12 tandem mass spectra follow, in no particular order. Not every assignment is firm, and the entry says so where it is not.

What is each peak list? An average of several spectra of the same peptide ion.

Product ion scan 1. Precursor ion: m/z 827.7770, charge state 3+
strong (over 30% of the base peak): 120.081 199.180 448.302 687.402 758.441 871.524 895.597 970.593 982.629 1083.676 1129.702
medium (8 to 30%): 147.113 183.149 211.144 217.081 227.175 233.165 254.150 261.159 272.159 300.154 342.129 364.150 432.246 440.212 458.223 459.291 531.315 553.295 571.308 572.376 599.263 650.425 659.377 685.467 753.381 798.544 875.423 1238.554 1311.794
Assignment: LISEFYPEDSGLFSPLLLN[+0.9840]VVK
Assignment confidence: tentative, 60%
Fragment assignments: immonium F at 120.081, a2 at 199.180, b2 at 227.175, y1 at 147.113, b11 at 1238.554, b6 at 753.381

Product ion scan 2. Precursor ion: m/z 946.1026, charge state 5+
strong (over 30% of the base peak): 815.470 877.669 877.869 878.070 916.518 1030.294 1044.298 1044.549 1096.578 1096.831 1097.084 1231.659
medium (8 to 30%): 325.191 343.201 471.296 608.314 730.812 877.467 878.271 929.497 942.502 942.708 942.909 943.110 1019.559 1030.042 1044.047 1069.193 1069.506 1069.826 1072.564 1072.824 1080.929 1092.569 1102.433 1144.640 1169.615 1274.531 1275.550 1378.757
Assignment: LAGTPIGPN[+0.9840]DTAIAGHAIAAGAILVTNNTREFERVPDLVLEDWVK
Assignment confidence: speculative, 20%
Runners-up: LAGTPIGPNDTAIAGHAIAAGAILVTN[+0.9840]NTREFERVPDLVLEDWVK [speculative, 20%]; LAGTPIGPNDTAIAGHAIAAGAILVTNN[+0.9840]TREFERVPDLVLEDWVK [speculative, 20%]
Fragment assignments (best match): b4 at 343.201, parent-NH3^5 at 942.708, parent-NH3^5 isotope at 942.909, parent-H2O^5 at 942.502, b23-NH3++ at 1019.559, b4-H2O at 325.191, parent-NH3^5 2nd isotope at 943.110

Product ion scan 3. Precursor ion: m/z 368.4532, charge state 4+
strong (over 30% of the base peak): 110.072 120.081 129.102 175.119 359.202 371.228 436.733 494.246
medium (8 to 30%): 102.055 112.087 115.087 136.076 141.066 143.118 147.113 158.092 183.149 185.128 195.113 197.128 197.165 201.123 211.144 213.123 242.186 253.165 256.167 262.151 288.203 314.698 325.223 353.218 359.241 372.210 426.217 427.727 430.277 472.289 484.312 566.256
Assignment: KIEIDEDRLPSR
Assignment confidence: firm, 99%
Mods: none
Elemental formula: C62H107N19O22
Calculated mass: 1469.7838 Da
Fragment assignments: y1 at 175.119, y3 at 359.202, b3 at 371.228, y7++ at 436.733, y8++ at 494.246, y6++ at 372.210, y5++ at 314.698, y2 at 262.151, y7-H2O++ at 427.727, b3-H2O at 353.218, y1-NH3 at 158.092, internal LP-CO at 183.149, immonium E at 102.055, internal LP at 211.144, immonium R-NH3 at 112.087, y4 at 472.289, b2 at 242.186, b4 at 484.312

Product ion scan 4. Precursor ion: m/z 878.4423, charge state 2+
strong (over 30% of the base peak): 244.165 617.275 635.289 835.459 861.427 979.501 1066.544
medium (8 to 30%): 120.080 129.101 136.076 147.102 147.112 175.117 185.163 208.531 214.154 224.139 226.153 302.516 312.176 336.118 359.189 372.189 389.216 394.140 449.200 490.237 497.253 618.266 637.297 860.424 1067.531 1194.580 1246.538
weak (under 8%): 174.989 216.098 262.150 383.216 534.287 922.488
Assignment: LGYDLQSGSPQLNAHR
Assignment confidence: firm, 99%
Mods: none
Elemental formula: C75H118N24O25
Calculated mass: 1754.8700 Da
Fragment assignments: y10 at 1066.544, y7 at 835.459, y9 at 979.501, immonium Y at 136.076, y1 at 175.117, y11 at 1194.580, b4 at 449.200, y10 isotope at 1067.531, y2 at 312.176, y9++ at 490.237, y4 at 497.253, internal GYD at 336.118, y8 at 922.488, y3 at 383.216

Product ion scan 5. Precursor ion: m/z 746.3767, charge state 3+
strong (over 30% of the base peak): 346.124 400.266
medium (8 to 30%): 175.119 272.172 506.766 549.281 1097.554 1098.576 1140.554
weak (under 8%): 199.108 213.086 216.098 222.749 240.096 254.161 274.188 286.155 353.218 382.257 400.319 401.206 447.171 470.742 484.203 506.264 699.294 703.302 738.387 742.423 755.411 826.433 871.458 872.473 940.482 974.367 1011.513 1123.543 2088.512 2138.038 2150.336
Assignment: KLEQQQANAEPEEQVDPRK
Assignment confidence: good, 90%
Mods: none
Elemental formula: C93H153N29O35
Calculated mass: 2236.1084 Da
Fragment assignments: y3 at 400.266, y9 at 1097.554, b10 at 1140.554, y9 isotope at 1098.576, y9++ at 549.281, b9++ isotope at 506.766, b9++ at 506.264, b9 at 1011.513, b6 at 755.411, internal DP at 213.086, internal PR at 254.161, y7 at 871.458, b7 at 826.433, b10-NH3 at 1123.543, b8++ at 470.742, internal PEEQ at 484.203, b3-H2O at 353.218, b8 at 940.482, y7 isotope at 872.473, y3-H2O at 382.257, b6-NH3 at 738.387, y6 at 742.423

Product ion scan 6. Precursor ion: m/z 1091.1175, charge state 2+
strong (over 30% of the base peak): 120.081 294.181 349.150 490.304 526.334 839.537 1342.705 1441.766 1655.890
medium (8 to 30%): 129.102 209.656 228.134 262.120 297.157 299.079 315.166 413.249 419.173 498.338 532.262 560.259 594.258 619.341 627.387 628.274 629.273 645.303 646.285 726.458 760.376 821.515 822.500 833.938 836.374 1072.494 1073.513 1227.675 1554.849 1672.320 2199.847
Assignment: KVNAITIVPNDANVLEPVFK
Assignment confidence: good, 90%
Mods: none
Elemental formula: C100H165N25O29
Calculated mass: 2180.2205 Da
Fragment assignments: y12 at 1342.705, y4 at 490.304, b8 at 839.537, y15 at 1655.890, y13 at 1441.766, immonium F at 120.081, b5 at 526.334, y2 at 294.181, y1-H2O at 129.102, b8-H2O at 821.515, a5 at 498.338, b6 at 627.387, y5 at 619.341, y14 at 1554.849, b8-NH3 at 822.500, b4 at 413.249

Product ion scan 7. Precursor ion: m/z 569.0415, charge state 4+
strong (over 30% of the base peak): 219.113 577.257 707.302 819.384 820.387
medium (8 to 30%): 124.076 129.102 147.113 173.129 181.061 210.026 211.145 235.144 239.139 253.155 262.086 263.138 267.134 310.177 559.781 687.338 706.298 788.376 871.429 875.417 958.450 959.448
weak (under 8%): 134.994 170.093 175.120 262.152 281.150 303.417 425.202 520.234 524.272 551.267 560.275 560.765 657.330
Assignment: KSIGLIHQDNSTDAM[+15.9949]EEIKK
Assignment confidence: tentative, 60%
Fragment assignments: y1-H2O at 129.102, y1 at 147.113

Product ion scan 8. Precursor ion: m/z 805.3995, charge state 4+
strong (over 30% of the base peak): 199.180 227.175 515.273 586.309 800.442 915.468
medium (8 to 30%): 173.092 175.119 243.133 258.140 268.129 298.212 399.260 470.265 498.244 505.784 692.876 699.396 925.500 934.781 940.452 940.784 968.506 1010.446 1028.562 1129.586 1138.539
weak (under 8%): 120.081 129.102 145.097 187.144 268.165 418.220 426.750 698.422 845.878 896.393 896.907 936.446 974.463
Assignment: LLATPSTC[+57.0215]VQFKPHC[+57.0215]SN[+0.9840]FTLDTIAPGWR
Assignment confidence: good, 90%
Mods: carbamidomethylation on C8, carbamidomethylation on C15 and deamidation on N17
Elemental formula: C144H220N38O42S2
Calculated mass: 3217.5689 Da
Fragment assignments: a2 at 199.180, y4 at 515.273, y5 at 586.309, b2 at 227.175, y8 at 915.468, y7 at 800.442, y24+++ at 940.784, y6 at 699.396, b3 at 298.212, y4++ at 258.140, internal AT at 173.092, y1 at 175.119, b4 at 399.260, y4-NH3 at 498.244, y19++ at 1138.539, immonium F at 120.081, y25+++ at 974.463, internal AT-CO at 145.097, y3 at 418.220

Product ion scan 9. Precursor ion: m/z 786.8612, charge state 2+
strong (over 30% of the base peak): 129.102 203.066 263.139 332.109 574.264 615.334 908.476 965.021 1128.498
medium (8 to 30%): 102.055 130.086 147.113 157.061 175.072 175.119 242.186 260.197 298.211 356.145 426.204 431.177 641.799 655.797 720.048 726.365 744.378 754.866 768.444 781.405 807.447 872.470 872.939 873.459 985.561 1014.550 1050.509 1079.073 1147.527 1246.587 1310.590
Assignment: KISAQM[+15.9949]GYHDYPF
Assignment confidence: good, 90%
Mods: oxidation on M6
Elemental formula: C72H101N17O21S
Calculated mass: 1571.7079 Da
Fragment assignments: y2 at 263.139, b10++ at 574.264, b11 at 1310.590, b11++ at 655.797, b11-CH4SO at 1246.587, parent-CH4SO++ at 754.866, y3 at 426.204, b10 at 1147.527, b2 at 242.186

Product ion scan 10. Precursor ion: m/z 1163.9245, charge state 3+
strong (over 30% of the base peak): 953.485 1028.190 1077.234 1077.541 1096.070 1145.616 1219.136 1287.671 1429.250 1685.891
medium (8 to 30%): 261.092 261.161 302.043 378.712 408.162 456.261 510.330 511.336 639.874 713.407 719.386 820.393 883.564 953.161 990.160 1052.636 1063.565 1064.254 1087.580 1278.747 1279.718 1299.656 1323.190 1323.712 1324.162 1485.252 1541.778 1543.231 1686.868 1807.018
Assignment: LFFPQPDAHFVPPTVTEEGIVWPEGSRPPSR
Assignment confidence: good, 90%
Mods: none
Elemental formula: C163H237N41O45
Calculated mass: 3488.7517 Da
Fragment assignments: y20++ at 1096.070, y28+++ at 1028.190, y26++ at 1429.250, b17-H2O++ at 953.485, y21++ at 1145.616, y23++ at 1287.671, y22++ at 1219.136, y28++ at 1541.778, b2 at 261.161, y24++ isotope at 1323.712, y24++ at 1323.190, b11 at 1299.656, y13++ at 719.386, y4 at 456.261, y7++ at 378.712

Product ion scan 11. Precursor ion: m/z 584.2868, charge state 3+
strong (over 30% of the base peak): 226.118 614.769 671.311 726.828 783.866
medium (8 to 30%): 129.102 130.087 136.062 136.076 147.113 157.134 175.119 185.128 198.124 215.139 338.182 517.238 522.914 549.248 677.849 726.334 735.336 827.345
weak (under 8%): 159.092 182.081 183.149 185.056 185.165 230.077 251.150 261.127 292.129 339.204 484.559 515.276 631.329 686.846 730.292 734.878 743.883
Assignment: LAPQLMNRPPQY[+79.9663]SR
Assignment confidence: good, 95%
Mods: phosphorylation on Y12
Elemental formula: C73H120N23O23PS
Calculated mass: 1749.8386 Da
Fragment assignments: y10++ at 671.311, y11-NH3++ at 726.828, internal PQ at 226.118, y9++ at 614.769, y12++ at 783.866, y12+++ at 522.914, y6 at 827.345, a2 at 157.134, y1 at 175.119, y8++ at 549.248, internal PQ-CO at 198.124, y11-H2O++ at 726.334, immonium Y at 136.076, b2 at 185.128, y11++ at 735.336, internal PQL at 339.204, internal LMNR at 515.276, y5 at 730.292

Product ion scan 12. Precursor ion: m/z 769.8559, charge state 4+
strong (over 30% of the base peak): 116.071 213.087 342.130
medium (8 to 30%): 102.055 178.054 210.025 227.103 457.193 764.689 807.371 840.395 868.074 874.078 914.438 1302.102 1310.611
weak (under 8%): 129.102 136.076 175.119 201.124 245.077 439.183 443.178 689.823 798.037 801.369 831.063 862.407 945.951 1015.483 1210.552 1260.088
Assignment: KPAGNFSPDTPHESEKPAPSTDEVTPDEP
Assignment confidence: good, 90%
Mods: none
Elemental formula: C132H198N34O51
Calculated mass: 3075.3945 Da
Fragment assignments: y1 at 116.071, y3-H2O at 342.130, internal PD at 213.087, b23+++ at 807.371, y2-H2O at 227.103, b24+++ at 840.395, y4 at 457.193, b25+++ at 874.078, b9 at 914.438, b25-NH3++ at 1302.102, immonium E at 102.055, b25++ at 1310.611, internal TPDE at 443.178, b18++ at 945.951, b23++ at 1210.552, b24++ at 1260.088, b10 at 1015.483, b13++ at 689.823, internal DE at 245.077, y4-H2O at 439.183, internal VT at 201.124

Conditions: Material from Escherichia coli was analysed. The technique used to fragment the peptides was HCD.